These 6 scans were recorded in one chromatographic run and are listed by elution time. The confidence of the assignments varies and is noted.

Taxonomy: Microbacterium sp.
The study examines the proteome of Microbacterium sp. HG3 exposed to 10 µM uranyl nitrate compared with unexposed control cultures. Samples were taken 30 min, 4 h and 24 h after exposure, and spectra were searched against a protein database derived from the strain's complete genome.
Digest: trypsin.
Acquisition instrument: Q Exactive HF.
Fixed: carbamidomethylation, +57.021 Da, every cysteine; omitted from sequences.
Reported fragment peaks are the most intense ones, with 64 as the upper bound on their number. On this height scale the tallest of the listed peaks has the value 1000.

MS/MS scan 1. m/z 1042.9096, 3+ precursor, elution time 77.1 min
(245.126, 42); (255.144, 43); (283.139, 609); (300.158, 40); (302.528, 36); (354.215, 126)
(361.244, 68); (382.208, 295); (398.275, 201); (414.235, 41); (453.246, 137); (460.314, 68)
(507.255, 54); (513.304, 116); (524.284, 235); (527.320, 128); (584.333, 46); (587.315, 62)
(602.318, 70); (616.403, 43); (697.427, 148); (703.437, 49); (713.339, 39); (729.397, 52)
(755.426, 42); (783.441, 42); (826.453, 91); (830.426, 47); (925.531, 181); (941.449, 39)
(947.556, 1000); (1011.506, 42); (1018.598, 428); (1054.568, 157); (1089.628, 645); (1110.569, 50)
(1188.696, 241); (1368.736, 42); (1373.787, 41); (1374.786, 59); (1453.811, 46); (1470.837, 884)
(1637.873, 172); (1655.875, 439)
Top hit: AVKVDAIEVEKADTSVPGQVAAPFSGVVTLK at M+1
Reliability: 0.99
Not ruled out: none in contention
PTMs: none
Matched intensity: 89%
Precursor neutral mass: 3125.707 Da (M+1 peak)
What each peak is:
(245.126, 42) <PF internal>; (255.144, 43) <?>; (283.139, 609) <PGQ internal>; (300.158, 40) <?>; (302.528, 36) <?>; (354.215, 126) <?>
(361.244, 68) <y3+>; (382.208, 295) <VPGQ internal>; (398.275, 201) <b4+>; (414.235, 41) <KVDA internal>; (453.246, 137) <PGQVA internal>; (460.314, 68) <y4+>
(507.255, 54) <?>; (513.304, 116) <b5+>; (524.284, 235) <PGQVAA internal>; (527.320, 128) <?>; (584.333, 46) <b6+>; (587.315, 62) <PFSGVV internal>
(602.318, 70) <?>; (616.403, 43) <y6+>; (697.427, 148) <b7+>; (703.437, 49) <y7+>; (713.339, 39) <?>; (729.397, 52) <?>
(755.426, 42) <?>; (783.441, 42) <?>; (826.453, 91) <b8+>; (830.426, 47) <?>; (925.531, 181) <b9+>; (941.449, 39) <?>
(947.556, 1000) <y9+>; (1011.506, 42) <?>; (1018.598, 428) <y10+>; (1054.568, 157) <b10+>; (1089.628, 645) <y11+>; (1110.569, 50) <?>
(1188.696, 241) <y12+>; (1368.736, 42) <b13+>; (1373.787, 41) <y14+>; (1374.786, 59) <y14+ isotope>; (1453.811, 46) <y15-NH3+>; (1470.837, 884) <y15+>
(1637.873, 172) <b16-H2O+>; (1655.875, 439) <b16+>

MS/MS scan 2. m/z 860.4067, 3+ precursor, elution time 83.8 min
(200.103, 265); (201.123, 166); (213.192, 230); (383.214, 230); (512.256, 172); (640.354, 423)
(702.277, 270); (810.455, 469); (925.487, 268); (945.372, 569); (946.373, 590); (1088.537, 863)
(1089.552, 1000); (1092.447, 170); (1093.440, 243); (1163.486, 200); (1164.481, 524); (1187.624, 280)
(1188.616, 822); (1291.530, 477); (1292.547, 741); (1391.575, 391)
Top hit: RDWEDQDFAQVVYDAVKEHAR at M+2
Reliability: 0.95
Not ruled out: none in contention
PTMs: none
Matched intensity: 62%
Protein match: Glucose-6-phosphate dehydrogenase (zwf, A0ACD4BAP3)
Precursor neutral mass: 2578.198 Da (M+2 peak)
What each peak is:
(200.103, 265) <AQ internal>; (201.123, 166) <?>; (213.192, 230) <?>; (383.214, 230) <y3+>; (512.256, 172) <y4+>; (640.354, 423) <y5+>
(702.277, 270) <b5+>; (810.455, 469) <y7+>; (925.487, 268) <y8+>; (945.372, 569) <b7+>; (946.373, 590) <b7+ isotope>; (1088.537, 863) <y9+>
(1089.552, 1000) <?>; (1092.447, 170) <b8+>; (1093.440, 243) <?>; (1163.486, 200) <b9+>; (1164.481, 524) <b9+ isotope>; (1187.624, 280) <y10+>
(1188.616, 822) <?>; (1291.530, 477) <b10+>; (1292.547, 741) <?>; (1391.575, 391) <?>

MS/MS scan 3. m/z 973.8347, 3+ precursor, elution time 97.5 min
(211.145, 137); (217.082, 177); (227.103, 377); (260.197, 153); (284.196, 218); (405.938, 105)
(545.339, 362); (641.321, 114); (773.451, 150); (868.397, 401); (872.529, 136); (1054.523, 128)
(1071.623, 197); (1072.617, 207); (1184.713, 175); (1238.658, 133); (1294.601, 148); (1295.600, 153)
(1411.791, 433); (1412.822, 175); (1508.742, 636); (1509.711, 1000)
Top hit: TDRYFNAPLSEVDPEIAQVLDRELK at M+1
Reliability: 0.70
Not ruled out: TDRYFNAPLSEVDPEIAQ[+0.9840]VLDRELK (0.20)
The extra dalton could be deamidation or an isotope peak.
Precursor neutral mass: 2918.482 Da (M+1 peak)
What each peak is (top candidate):
(211.145, 137) <?>; (217.082, 177) <b2+>; (227.103, 377) <?>; (260.197, 153) <y2+>; (284.196, 218) <?>; (405.938, 105) <?>
(545.339, 362) <y4+>; (641.321, 114) <?>; (773.451, 150) <y6+>; (868.397, 401) <b7+>; (872.529, 136) <y7+>; (1054.523, 128) <?>
(1071.623, 197) <y9+>; (1072.617, 207) <?>; (1184.713, 175) <y10+>; (1238.658, 133) <?>; (1294.601, 148) <b11+>; (1295.600, 153) <b11+ isotope>
(1411.791, 433) <?>; (1412.822, 175) <?>; (1508.742, 636) <?>; (1509.711, 1000) <?>

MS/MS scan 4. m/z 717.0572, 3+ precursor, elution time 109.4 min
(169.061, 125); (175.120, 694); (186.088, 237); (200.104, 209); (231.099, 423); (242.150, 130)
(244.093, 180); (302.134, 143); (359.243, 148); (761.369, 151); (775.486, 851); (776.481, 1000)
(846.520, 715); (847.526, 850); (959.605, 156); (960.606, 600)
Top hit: QIM[+15.9949]QGSVTEAQLAGFLVALR at M+1
Reliability: 0.90
Not ruled out: none in contention
PTMs: oxidation on M3
Matched intensity: 78%
Precursor neutral mass: 2148.150 Da (M+1 peak)
What each peak is:
(169.061, 125) <?>; (175.120, 694) <y1+>; (186.088, 237) <QG internal>; (200.104, 209) <AQ internal>; (231.099, 423) <TE internal>; (242.150, 130) <b2+>
(244.093, 180) <?>; (302.134, 143) <TEA internal>; (359.243, 148) <y3+>; (761.369, 151) <?>; (775.486, 851) <y7+>; (776.481, 1000) <?>
(846.520, 715) <y8+>; (847.526, 850) <y8+ isotope>; (959.605, 156) <y9+>; (960.606, 600) <y9+ isotope>

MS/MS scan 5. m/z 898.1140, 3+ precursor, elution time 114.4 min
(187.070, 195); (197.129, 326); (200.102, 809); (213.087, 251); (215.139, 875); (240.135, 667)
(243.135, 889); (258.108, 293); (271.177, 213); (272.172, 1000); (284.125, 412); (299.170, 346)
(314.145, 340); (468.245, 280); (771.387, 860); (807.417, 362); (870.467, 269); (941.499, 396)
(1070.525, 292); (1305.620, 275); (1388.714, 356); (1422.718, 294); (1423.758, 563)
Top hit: RFELFNPVDDAPAMFAVIEQEPR at M+1
Reliability: 0.45
Not ruled out: RFDLFDPVEDAPAMFAVIEQEPR (0.15); something else (0.40)
More than one peptide fits the precursor and some of the fragments.
Precursor neutral mass: 2691.320 Da (M+1 peak)
What each peak is (top candidate):
(187.070, 195) <?>; (197.129, 326) <?>; (200.102, 809) <?>; (213.087, 251) <?>; (215.139, 875) <?>; (240.135, 667) <APA internal>
(243.135, 889) <?>; (258.108, 293) <?>; (271.177, 213) <?>; (272.172, 1000) <y2+>; (284.125, 412) <DAP internal>; (299.170, 346) <?>
(314.145, 340) <?>; (468.245, 280) <?>; (771.387, 860) <y6+>; (807.417, 362) <b6+>; (870.467, 269) <y7+>; (941.499, 396) <y8+>
(1070.525, 292) <?>; (1305.620, 275) <?>; (1388.714, 356) <?>; (1422.718, 294) <?>; (1423.758, 563) <?>

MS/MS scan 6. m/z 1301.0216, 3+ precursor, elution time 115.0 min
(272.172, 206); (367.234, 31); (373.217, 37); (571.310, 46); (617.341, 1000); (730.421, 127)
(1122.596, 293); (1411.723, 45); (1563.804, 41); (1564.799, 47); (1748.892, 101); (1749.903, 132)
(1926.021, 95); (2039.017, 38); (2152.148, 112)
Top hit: ALESLGISLDAVREQVQDIIGQGQQQPTGHIPFTPR at M+2
Reliability: 0.90
Not ruled out: none in contention
PTMs: none
Matched intensity: 86%
Precursor neutral mass: 3900.043 Da (M+2 peak)
What each peak is:
(272.172, 206) <y2+>; (367.234, 31) <?>; (373.217, 37) <y3+>; (571.310, 46) <b6+>; (617.341, 1000) <y5+>; (730.421, 127) <y6+>
(1122.596, 293) <y10+>; (1411.723, 45) <?>; (1563.804, 41) <y14+>; (1564.799, 47) <y28++>; (1748.892, 101) <y16+>; (1749.903, 132) <y32++>
(1926.021, 95) <?>; (2039.017, 38) <?>; (2152.148, 112) <?>